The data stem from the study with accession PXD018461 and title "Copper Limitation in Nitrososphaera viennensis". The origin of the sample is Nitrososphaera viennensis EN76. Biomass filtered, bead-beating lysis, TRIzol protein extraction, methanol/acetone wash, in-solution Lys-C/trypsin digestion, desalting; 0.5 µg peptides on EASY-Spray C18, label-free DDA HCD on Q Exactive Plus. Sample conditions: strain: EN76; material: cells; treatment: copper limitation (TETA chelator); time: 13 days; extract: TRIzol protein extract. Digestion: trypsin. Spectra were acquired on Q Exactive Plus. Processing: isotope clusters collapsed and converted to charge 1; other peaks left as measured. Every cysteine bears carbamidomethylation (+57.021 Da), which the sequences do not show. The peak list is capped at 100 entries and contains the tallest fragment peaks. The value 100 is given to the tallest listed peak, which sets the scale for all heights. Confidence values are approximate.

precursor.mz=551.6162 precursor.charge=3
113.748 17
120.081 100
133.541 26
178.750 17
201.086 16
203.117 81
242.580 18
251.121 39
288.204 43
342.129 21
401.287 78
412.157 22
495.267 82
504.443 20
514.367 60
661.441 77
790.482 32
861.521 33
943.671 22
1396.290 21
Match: FMPEDTAAEFLLLR [90%]
Matched intensity: 61% | Bond coverage: 6 of 13 | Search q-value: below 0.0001 | Organism: Nitrososphaera viennensis
Marked peaks: 288.204 y_2 | 401.287 y_3 | 514.367 y_4 | 661.441 y_5 | 790.482 y_6 | 861.521 y_7 | 251.121 a_2 | 201.086 int. AE | 342.129 int. PED | 120.081 F immonium